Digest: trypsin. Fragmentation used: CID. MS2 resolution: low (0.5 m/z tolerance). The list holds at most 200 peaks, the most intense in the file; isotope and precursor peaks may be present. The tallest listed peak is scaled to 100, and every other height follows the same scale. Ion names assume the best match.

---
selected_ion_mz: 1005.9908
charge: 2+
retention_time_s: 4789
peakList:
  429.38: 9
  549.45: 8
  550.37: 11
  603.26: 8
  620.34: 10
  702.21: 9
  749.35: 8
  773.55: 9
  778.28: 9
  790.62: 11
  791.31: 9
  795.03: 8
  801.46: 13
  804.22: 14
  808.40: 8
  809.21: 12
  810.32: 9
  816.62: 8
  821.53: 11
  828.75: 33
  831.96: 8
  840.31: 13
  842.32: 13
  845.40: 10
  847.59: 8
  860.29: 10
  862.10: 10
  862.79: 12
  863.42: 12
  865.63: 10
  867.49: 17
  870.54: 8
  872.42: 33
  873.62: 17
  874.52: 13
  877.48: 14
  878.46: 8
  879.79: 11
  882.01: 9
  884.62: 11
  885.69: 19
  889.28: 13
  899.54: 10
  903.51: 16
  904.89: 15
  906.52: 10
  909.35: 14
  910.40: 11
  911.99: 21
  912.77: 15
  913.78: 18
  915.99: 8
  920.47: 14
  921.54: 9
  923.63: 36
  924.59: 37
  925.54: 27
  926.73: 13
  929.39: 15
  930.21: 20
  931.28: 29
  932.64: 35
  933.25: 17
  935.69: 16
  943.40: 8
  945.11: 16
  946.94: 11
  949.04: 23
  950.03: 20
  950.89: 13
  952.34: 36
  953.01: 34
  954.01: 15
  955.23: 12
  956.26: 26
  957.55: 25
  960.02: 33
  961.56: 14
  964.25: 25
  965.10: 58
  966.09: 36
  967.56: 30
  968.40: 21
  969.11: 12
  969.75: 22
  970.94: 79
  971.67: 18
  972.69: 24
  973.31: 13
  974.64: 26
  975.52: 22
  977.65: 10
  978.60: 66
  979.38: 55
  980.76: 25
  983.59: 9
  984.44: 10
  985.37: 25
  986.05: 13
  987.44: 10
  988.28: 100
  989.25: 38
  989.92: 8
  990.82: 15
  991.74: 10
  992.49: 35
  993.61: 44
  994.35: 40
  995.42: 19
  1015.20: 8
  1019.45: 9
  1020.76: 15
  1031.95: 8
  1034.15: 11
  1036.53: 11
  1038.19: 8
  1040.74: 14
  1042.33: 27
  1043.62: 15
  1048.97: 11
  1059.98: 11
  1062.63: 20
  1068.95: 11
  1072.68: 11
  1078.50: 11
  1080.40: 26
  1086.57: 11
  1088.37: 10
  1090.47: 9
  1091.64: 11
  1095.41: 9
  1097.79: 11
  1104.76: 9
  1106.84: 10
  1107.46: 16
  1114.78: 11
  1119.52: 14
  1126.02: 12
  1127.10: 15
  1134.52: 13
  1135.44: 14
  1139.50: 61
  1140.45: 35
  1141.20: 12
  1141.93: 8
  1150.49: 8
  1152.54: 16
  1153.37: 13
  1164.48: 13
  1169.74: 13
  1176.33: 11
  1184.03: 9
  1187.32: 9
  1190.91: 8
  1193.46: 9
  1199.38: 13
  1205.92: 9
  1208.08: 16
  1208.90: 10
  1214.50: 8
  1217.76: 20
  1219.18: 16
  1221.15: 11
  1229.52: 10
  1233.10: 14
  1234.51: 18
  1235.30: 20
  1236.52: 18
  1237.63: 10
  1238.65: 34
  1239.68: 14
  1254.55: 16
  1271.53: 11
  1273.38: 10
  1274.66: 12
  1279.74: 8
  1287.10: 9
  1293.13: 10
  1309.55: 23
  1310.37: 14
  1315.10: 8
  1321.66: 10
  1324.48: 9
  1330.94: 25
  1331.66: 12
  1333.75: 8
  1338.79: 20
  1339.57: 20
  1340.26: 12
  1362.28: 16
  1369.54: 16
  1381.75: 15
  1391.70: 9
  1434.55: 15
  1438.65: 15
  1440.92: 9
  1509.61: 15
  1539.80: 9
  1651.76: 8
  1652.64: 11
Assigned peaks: y5 at 620.34; y6 +E at 749.35; y7 +Q at 877.48; y8 +D at 992.49; y9 +F at 1139.50; y10 +V at 1238.65; y11 +A at 1309.55; y12 +E at 1438.65; y13 +A at 1509.61; y17²⁺ at 970.94; b7 at 702.21; b9 +AV at 872.42; b10 +F at 1019.45; b11 +D at 1134.52; b13 +QE at 1391.70; b15 +FI at 1651.76; y5-NH3 at 603.26; b9 13C at 873.62; y7 13C at 878.46; y9 13C at 1140.45; y10 13C at 1239.68; y11 13C at 1310.37
Peptide: APDFAAEAVFDQEFINVK (prob. 90%)
Chemical formula: C93H135N21O29
Calculated mass: 2009.9735 Da
Bonds covered: 11 of 17
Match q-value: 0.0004
Neutral mass: 2009.967 Da
Residues the ladder does not order: P2-A5, F14-I15, N16-K18